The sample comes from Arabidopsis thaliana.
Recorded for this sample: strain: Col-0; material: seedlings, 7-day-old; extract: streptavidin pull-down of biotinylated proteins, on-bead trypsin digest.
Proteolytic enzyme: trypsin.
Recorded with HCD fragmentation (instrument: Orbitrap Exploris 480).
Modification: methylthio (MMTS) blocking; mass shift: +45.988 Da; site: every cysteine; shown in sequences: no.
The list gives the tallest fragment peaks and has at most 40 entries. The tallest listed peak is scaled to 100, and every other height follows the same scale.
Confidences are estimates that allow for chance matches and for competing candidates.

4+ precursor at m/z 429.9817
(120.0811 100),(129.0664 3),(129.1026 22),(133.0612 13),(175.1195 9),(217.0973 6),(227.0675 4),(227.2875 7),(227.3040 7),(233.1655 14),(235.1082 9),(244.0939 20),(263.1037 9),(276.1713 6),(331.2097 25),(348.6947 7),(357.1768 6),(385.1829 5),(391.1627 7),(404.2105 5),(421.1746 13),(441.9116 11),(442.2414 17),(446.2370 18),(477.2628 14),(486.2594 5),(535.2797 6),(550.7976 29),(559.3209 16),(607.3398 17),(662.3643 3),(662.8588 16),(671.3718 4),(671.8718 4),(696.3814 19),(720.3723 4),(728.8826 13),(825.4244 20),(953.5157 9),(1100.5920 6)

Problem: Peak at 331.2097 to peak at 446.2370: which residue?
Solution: Observed 115.0273, residue mass 115.0269, matched to aspartate (D).

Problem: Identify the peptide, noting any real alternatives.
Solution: LFDQIFKEHLDGVR, probability 0.99

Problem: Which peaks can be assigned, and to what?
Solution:
175.1195 → y1
331.2097 → y3
446.2370 → y4
559.3209 → y5
696.3814 → y6
348.6947 → y6(2+)
825.4244 → y7
953.5157 → y8
477.2628 → y8(2+)
1100.5920 → y9
550.7976 → y9(2+)
607.3398 → y10(2+)
671.3718 → y11(2+)
728.8826 → y12(2+)
486.2594 → y12(3+)
535.2797 → y13(3+)
404.2105 → y7-H2O(2+)
662.3643 → y11-H2O(2+)
662.8588 → y11-NH3(2+)
720.3723 → y12-NH3(2+)
233.1655 → a2
235.1082 → int. FD-CO
244.0939 → int. DQ
263.1037 → int. FD
276.1713 → int. FK
357.1768 → int. DQI
391.1627 → int. FDQ
120.0811 → Imm-F
671.8718 → y11(2+) M+1

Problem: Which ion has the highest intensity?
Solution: It is Imm-F at m/z 120.0811: the immonium ion of phenylalanine.

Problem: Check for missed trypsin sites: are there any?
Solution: 1 altogether: after K7.

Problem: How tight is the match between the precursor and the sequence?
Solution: Using the theoretical m/z of 429.9822, one obtains an error of -1.1 ppm.